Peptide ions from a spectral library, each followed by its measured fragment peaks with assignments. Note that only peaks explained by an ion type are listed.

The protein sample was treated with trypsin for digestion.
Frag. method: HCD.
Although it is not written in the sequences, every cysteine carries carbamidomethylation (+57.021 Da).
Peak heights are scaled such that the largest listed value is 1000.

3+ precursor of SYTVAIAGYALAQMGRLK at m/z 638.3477
1) 157.133 Th / 144 "int(AI-28)"
2) 173.128 Th / 183 "int(TV-28)"
3) 185.128 Th / 80 "int(AI)"
4) 193.097 Th / 37 "int(GY-28)"
5) 201.123 Th / 161 "int(TV)"
6) 221.092 Th / 30 "int(GY)"
7) 223.108 Th / 1000 "a2"
8) 242.149 Th / 31 "int(IAG)"
9) 251.103 Th / 286 "b2"
10) 272.160 Th / 122 "int(TVA)"
11) 292.129 Th / 93 "int(AGY)"
12) 313.188 Th / 30 "int(LAQ)"
13) 334.140 Th / 181 "b3-18"
14) 352.150 Th / 198 "b3"
15) 363.165 Th / 67 "int(AGYA)"
16) 405.213 Th / 68 "int(IAGY)"
17) 433.209 Th / 99 "b4-18"
18) 473.320 Th / 75 "y4"
19) 504.246 Th / 73 "b5-18"
20) 554.982 Th / 36 "y16(3+)"
21) 604.337 Th / 139 "y11(2+)"
22) 632.345 Th / 594 "p-18(3+)"
23) 696.396 Th / 224 "y13(2+)"
24) 731.913 Th / 662 "y14(2+)"
25) 781.447 Th / 375 "y15(2+)"
26) 786.431 Th / 38 "y7-17"
27) 803.455 Th / 257 "y7"
28) 831.970 Th / 806 "y16(2+)"
29) 916.540 Th / 194 "y8"
30) 987.577 Th / 144 "y9"
31) 1150.642 Th / 66 "y10"
32) 1207.658 Th / 170 "y11"
33) 1278.698 Th / 235 "y12"
Confidence in the match: very strong

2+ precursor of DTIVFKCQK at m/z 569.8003
1) 189.087 Th / 454 "a2"
2) 199.071 Th / 398 "b2-18"
3) 217.081 Th / 745 "b2"
4) 258.144 Th / 171 "y2-17"
5) 312.155 Th / 859 "b3-18"
6) 330.166 Th / 343 "b3"
7) 418.175 Th / 175 "y3-17"
8) 435.199 Th / 810 "y3"
9) 461.762 Th / 344 "y7(2+)"
10) 563.296 Th / 243 "y4"
11) 710.364 Th / 872 "y5"
12) 809.433 Th / 1000 "y6"
13) 922.514 Th / 245 "y7"
Confidence in the match: very strong

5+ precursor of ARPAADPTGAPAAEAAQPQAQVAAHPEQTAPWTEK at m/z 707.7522
1) 169.097 Th / 200 "int(PA)"
2) 200.102 Th / 122 "int(AQ)"
3) 201.086 Th / 61 "int(AE)"
4) 211.118 Th / 75 "b2-17"
5) 226.118 Th / 256 "int(QP)"
6) 228.145 Th / 60 "b2"
7) 240.133 Th / 159 "int(PAA)"
8) 272.123 Th / 83 "int(AAE)"
9) 297.155 Th / 98 "int(AQP)"
10) 355.160 Th / 125 "int(PEQ)"
11) 369.175 Th / 174 "int(PAAE)"
12) 377.202 Th / 99 "y3"
13) 381.697 Th / 104 "b8-18(2+)"
14) 390.702 Th / 131 "b8(2+)"
15) 410.208 Th / 251 "b9-18(2+)"
16) 419.213 Th / 162 "b9(2+)"
17) 425.212 Th / 90 "int(AQPQ)"
18) 440.213 Th / 151 "int(PAAEA)"
19) 454.732 Th / 530 "b10(2+)"
20) 503.258 Th / 66 "b11(2+)"
21) 511.248 Th / 127 "int(PAAEAA)"
22) 529.771 Th / 84 "b12-18(2+)"
23) 538.776 Th / 79 "b12(2+)"
24) 574.296 Th / 79 "b13(2+)"
25) 582.297 Th / 675 "b6"
26) 629.810 Th / 103 "b14-18(2+)"
27) 638.815 Th / 122 "b14(2+)"
28) 660.333 Th / 234 "y5"
29) 663.664 Th / 666 "y18(3+)"
30) 674.331 Th / 133 "b15(2+)"
31) 704.349 Th / 121 "p-17(5+)"
32) 704.551 Th / 75 "p-17(5+) M+1"
33) 709.856 Th / 122 "b16(2+)"
34) 733.357 Th / 112 "y13(2+)"
35) 773.880 Th / 105 "b17(2+)"
36) 774.388 Th / 116 "b17(2+) M+1"
37) 782.890 Th / 77 "y14(2+)"
38) 783.389 Th / 141 "y14(2+) M+1"
39) 837.418 Th / 240 "b9"
40) 838.408 Th / 218 "y15-17(2+)"
41) 846.917 Th / 104 "y15(2+)"
42) 876.430 Th / 698 "y25(3+)"
43) 880.465 Th / 129 "a10"
44) 882.438 Th / 223 "y16(2+)"
45) 890.446 Th / 68 "b10-18"
46) 908.456 Th / 535 "b10"
47) 946.465 Th / 73 "y17(2+)"
48) 994.991 Th / 1000 "y18(2+)"
49) 1186.570 Th / 210 "y10"
Confidence in the match: very strong